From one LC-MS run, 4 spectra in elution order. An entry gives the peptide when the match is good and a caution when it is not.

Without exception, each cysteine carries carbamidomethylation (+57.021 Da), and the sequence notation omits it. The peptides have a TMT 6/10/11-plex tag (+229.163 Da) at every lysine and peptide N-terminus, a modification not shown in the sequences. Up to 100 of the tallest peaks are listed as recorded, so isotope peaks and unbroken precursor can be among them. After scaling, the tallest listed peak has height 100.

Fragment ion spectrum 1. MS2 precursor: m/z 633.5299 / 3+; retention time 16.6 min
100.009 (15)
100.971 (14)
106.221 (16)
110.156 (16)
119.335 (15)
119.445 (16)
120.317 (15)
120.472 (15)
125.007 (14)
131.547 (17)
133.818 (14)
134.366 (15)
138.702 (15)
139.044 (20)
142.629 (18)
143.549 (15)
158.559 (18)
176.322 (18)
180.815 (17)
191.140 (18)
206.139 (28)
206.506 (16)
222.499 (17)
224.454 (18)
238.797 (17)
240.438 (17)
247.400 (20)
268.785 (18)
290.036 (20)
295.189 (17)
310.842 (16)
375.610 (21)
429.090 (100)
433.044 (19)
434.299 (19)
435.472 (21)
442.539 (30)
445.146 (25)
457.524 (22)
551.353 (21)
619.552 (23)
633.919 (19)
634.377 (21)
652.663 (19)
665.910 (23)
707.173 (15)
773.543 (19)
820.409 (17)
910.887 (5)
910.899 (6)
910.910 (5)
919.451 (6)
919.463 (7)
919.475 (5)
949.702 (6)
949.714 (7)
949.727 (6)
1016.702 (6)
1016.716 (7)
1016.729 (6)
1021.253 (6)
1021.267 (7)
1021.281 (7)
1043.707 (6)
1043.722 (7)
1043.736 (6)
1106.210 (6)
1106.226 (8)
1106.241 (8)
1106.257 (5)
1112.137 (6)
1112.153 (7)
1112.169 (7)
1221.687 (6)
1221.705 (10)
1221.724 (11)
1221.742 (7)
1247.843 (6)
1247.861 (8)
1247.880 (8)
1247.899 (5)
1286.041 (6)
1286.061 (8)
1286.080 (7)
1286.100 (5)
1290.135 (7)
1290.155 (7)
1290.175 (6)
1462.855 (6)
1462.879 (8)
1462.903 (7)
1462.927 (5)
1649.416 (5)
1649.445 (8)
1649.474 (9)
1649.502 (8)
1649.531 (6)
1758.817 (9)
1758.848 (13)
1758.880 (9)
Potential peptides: none found

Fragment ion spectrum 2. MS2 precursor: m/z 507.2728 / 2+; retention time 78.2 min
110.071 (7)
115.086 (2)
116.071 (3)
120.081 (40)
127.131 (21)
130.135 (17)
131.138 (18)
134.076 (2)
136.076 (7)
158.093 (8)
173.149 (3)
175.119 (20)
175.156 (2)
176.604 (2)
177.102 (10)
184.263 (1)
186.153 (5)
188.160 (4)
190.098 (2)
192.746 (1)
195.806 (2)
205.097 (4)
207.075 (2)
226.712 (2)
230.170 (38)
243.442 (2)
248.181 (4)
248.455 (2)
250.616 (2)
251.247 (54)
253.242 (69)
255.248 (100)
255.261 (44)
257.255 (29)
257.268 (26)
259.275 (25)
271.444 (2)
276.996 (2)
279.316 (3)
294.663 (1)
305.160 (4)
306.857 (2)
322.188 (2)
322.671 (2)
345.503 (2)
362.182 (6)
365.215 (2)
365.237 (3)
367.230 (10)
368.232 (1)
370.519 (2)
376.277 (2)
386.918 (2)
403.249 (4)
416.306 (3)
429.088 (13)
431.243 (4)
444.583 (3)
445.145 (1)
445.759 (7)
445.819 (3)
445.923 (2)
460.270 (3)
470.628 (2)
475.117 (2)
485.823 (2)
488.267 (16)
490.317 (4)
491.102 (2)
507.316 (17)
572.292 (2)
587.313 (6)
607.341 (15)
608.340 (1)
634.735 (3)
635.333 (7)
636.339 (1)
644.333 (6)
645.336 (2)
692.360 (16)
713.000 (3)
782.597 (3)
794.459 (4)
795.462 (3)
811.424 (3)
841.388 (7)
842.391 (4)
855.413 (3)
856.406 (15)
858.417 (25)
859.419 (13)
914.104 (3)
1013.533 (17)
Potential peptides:
1) GGSGFGFR | 70%
Annotated peaks:
imm(F)	120.081
reporter	127.131
reporter	130.135
reporter	131.138
y1-NH3+	158.093
y1+	175.119
intact tag	230.170
y2-NH3+	305.160
y2+	322.188
y3-NH3+	362.182
a3+	403.249
b3+	431.243
a4+	460.270
b4+	488.267
a5+	607.341
a5+ isotope	608.340
b5+	635.333
b5+ isotope	636.339
b6+	692.360
parent+	1013.533

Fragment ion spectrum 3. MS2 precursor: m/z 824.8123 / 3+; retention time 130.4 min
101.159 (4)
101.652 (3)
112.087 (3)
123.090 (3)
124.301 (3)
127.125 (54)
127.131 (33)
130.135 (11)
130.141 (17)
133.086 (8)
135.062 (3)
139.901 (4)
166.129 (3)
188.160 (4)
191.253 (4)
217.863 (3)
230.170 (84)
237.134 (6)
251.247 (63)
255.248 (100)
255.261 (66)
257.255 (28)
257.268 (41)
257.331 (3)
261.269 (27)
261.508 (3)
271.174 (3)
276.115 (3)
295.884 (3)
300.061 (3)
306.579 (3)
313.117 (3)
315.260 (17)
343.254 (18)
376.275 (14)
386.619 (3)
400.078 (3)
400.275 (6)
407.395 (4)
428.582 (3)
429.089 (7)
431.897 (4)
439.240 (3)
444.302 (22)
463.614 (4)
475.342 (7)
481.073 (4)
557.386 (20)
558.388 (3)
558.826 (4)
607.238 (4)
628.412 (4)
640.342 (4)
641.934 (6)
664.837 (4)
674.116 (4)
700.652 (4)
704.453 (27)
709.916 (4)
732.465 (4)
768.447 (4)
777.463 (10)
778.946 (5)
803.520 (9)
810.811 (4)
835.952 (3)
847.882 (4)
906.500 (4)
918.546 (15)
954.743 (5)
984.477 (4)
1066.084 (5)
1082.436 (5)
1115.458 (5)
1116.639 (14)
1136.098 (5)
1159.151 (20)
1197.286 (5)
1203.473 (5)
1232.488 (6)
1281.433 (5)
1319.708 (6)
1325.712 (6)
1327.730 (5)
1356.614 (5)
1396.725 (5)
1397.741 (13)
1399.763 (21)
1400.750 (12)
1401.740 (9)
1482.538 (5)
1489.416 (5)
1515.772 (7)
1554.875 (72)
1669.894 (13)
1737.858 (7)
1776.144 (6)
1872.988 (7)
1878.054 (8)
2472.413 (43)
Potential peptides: no peptide assigned

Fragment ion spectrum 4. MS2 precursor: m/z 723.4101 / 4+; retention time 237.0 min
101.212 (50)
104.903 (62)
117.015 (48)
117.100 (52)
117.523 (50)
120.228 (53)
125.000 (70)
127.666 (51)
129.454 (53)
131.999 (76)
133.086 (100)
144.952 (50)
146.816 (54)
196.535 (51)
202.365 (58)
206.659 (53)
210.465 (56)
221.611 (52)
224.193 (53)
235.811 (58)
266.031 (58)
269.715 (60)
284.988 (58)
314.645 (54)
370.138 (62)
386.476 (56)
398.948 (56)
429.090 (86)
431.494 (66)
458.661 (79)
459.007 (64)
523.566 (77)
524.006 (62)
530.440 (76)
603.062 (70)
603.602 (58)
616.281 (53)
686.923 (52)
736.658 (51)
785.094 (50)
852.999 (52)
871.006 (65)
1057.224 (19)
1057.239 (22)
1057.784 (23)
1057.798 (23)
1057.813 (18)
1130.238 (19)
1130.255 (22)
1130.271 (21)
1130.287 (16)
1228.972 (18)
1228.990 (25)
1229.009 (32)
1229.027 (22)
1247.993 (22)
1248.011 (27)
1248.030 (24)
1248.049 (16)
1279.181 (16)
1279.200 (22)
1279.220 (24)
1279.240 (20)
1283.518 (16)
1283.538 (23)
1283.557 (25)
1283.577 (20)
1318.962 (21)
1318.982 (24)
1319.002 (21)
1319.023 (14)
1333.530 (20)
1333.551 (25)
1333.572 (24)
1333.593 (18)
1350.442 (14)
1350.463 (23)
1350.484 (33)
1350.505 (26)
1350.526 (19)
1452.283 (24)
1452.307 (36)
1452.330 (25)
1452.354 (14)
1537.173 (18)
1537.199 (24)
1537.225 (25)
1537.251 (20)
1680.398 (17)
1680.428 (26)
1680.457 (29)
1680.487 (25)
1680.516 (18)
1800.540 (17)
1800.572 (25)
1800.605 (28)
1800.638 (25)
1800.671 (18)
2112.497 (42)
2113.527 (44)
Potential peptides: none found

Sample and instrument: Material from Cyprinodon variegatus was analysed. The sample: run type: fraction series; material: liver; sex: male; TMT mix: 5 ethinyl estradiol 100 ng/L pools and 5 solvent control (DMSO) pools; time: 7 days exposure. Proteolysis: trypsin. Instrument for these spectra: LTQ Orbitrap Elite.